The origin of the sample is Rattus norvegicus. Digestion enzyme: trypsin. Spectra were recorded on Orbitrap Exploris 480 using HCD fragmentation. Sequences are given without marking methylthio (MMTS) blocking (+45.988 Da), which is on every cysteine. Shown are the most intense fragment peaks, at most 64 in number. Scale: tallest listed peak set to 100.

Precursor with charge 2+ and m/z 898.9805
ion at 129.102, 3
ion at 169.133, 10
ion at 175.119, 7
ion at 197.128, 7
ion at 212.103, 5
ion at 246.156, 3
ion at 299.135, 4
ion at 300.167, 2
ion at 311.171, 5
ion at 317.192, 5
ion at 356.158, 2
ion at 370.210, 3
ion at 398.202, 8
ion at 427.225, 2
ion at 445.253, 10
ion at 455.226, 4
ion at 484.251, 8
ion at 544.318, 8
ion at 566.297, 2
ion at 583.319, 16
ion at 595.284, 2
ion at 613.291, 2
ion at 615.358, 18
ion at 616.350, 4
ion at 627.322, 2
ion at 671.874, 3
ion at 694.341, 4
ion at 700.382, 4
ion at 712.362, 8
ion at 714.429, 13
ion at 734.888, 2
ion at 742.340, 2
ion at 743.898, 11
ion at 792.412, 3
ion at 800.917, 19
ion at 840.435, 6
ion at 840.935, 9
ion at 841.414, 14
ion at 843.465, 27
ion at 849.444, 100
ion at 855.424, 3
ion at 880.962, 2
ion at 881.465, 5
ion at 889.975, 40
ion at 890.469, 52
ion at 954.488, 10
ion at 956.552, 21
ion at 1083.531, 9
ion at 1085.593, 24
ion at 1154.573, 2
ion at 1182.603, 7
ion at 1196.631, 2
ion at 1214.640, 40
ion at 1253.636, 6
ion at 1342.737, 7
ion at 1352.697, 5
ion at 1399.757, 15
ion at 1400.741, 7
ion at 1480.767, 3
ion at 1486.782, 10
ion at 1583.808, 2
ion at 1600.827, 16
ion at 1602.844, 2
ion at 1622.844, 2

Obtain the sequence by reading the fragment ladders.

The precursor at m/z 898.9805, charge 2+, has a neutral mass of 1795.946 Da.

Series: y; read from: C-terminus; start: water plus a proton (19.018):
y1 175.119: +156.101 = R
y2 246.156: +71.037 = A
y3 317.192: +71.036 = A
y4 445.253: +128.061 = Q
y5 544.318: +99.065 = V
y6 615.358: +71.040 = A
y7 714.429: +99.071 = V
y8 843.465: +129.036 = E
y9 956.552: +113.087 = L/I
y10 1085.593: +129.041 = E
y11 1214.640: +129.047 = E
y12 1342.737: +128.097 = K
y13 1399.757: +57.020 = G
y14 1486.782: +87.025 = S
y15 1600.827: +114.045 = N
Intact peptide (MH+) less the final y ion: 196.13 = possibly P + V

b series read N-terminus first; origin at a proton (1.007):
b2 197.128: +196.121 = possibly P + V
b3 311.171: +114.043 = N
b4 398.202: +87.031 = S
b5 455.226: +57.024 = G
b6 583.319: +128.093 = K
b7 712.362: +129.043 = E
b8 841.414: +129.052 = E
b9 954.488: +113.074 = L/I
b10 1083.531: +129.043 = E
b11 1182.603: +99.072 = V
b12 1253.636: +71.033 = A
b13 1352.697: +99.061 = V
b14 1480.767: +128.070 = Q
b16 1622.844: +142.077 = maybe A + A
Spacing between the final b ion and MH+ minus water: 156.10 = R

From these steps alone: [196.121 Da]NSGKEELEVAVQAAR. Leu and Ile weigh the same, so both are written L.

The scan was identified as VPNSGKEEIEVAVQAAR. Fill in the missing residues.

The gap of 196.121 is VP, calculated 196.121.
The peptide's calculated mass is 1795.943 Da.

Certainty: 0.99
What each peak is: 175.119 -> y1; 246.156 -> y2; 317.192 -> y3; 445.253 -> y4; 544.318 -> y5; 615.358 -> y6; 714.429 -> y7; 843.465 -> y8; 956.552 -> y9; 1085.593 -> y10; 1214.640 -> y11; 1342.737 -> y12; 671.874 -> y12++; 1399.757 -> y13; 700.382 -> y13++; 1486.782 -> y14; 743.898 -> y14++; 1600.827 -> y15; 800.917 -> y15++; 849.444 -> y16++; 197.128 -> b2; 311.171 -> b3; 398.202 -> b4; 455.226 -> b5; 583.319 -> b6; 712.362 -> b7; 841.414 -> b8; 954.488 -> b9; 1083.531 -> b10; 1182.603 -> b11; 1253.636 -> b12; 627.322 -> b12++; 1352.697 -> b13; 1480.767 -> b14; 1622.844 -> b16; 300.167 -> y3-NH3; 1196.631 -> y11-H2O; 734.888 -> y14-H2O++; 1583.808 -> y15-NH3; 792.412 -> y15-NH3++; 840.435 -> y16-H2O++; 840.935 -> y16-NH3++; 566.297 -> b6-NH3; 169.133 -> a2; 370.210 -> a4; 889.975 -> parent-H2O++; 890.469 -> parent-NH3++; 212.103 -> int PN; 299.135 -> int PNS; 356.158 -> int PNSG; 484.251 -> int PNSGK; 613.291 -> int PNSGKE